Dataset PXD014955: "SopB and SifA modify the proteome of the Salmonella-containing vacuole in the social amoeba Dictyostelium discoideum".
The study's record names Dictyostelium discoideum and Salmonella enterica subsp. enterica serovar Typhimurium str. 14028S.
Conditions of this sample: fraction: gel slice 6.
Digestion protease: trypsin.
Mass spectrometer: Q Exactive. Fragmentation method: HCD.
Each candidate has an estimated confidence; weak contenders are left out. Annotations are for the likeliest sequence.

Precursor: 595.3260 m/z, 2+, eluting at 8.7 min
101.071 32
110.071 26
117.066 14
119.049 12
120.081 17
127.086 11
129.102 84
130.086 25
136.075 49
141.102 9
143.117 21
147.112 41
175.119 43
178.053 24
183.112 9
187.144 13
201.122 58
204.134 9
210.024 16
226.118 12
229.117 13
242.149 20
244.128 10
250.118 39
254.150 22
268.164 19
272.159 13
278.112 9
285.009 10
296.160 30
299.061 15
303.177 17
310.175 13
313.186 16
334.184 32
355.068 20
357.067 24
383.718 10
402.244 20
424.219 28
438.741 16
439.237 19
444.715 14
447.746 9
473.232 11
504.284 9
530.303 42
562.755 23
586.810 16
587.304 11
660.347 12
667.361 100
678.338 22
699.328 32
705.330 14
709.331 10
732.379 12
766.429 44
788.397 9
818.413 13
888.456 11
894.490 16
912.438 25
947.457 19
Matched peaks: 175.119 y1 +R; 303.177 y2 +Q; 402.244 y3 +V; 530.303 y4 +Q; 667.361 y5 +H; 334.184 y5^2; 766.429 y6 +V; 383.718 y6^2; 894.490 y7 +Q; 447.746 y7^2; 504.284 y8^2 +I; 296.160 b3 +(-17.03)-QAI; 424.219 b4 +Q; 660.347 b6 +VH; 788.397 b7 +Q; 439.237 y7-NH3^2; 268.164 a3; 586.810 precursor-NH3^2; 313.186 internal AIQ; 101.071 immonium Q; 110.071 immonium H
Sequences that fit:
* (-17.03)-QAIQVHQVQR: 0.99
Elemental formula: C51H84N18O15
Calculated monoisotopic mass: 1188.6364 Da
Precursor mass error: +0.9 ppm
Explained intensity: 39%
Bond coverage: 8 of 9
Precursor neutral mass: 1188.637 Da
Residues whose order the peaks leave open: Q1-A2